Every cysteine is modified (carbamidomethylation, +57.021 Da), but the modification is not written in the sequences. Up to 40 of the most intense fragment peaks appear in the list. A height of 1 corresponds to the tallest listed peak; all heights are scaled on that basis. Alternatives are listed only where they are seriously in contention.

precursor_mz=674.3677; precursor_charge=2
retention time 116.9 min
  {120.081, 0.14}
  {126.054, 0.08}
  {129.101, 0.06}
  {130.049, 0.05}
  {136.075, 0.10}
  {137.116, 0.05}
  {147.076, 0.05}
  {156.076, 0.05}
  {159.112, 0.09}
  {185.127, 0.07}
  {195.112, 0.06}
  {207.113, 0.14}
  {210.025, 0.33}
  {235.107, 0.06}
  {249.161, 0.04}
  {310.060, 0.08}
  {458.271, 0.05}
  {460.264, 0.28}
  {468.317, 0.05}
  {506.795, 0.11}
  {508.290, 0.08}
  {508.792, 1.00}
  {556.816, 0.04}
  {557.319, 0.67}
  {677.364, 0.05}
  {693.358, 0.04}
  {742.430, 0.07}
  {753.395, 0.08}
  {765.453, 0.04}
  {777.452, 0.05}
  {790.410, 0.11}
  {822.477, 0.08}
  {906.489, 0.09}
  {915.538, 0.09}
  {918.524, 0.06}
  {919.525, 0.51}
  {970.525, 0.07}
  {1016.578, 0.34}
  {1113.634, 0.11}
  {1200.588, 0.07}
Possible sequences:
1. SFPPPGPAEGLLR(+10.01) (99%)
Modifications: a heavy SILAC label on R13 | Monoisotopic mass: 1346.7222 Da | Bonds covered: 7 of 12 | Source protein: Methylosome subunit pICln (CLNS1A, P54105) | Protein positions: 6-18 | Protein's organism: Homo sapiens | Measured neutral mass: 1346.721 Da
Ion assignments: 185.127 y1 +R(+10.01) | 468.317 y4 +GLL | 765.453 y7 +PAE | 822.477 y8 +G | 919.525 y9 +P | 460.264 y9^2 | 1016.578 y10 +P | 508.792 y10^2 | 1113.634 y11 +P | 557.319 y11^2 | 235.107 b2 +SF | 207.113 a2 | 195.112 int PP | 120.081 immonium F

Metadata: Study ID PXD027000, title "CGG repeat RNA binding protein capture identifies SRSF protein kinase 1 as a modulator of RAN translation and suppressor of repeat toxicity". Sample: Homo sapiens. Triplex SILAC HEK293T, PP7-tagged RNA baits captured with PCP-3xFLAG on M2 FLAG beads; on-bead DTT reduction and trypsin digestion; 50 cm PepMap C18 nano-LC, 180 min gradient; Orbitrap Fusion. The sample: strain: HEK293T; material: cells; extract: FLAG pull-down of PP7-tagged RNA. Proteins were subjected to digestion with trypsin. The measurements used Orbitrap Fusion as the mass spectrometer and HCD for fragmentation.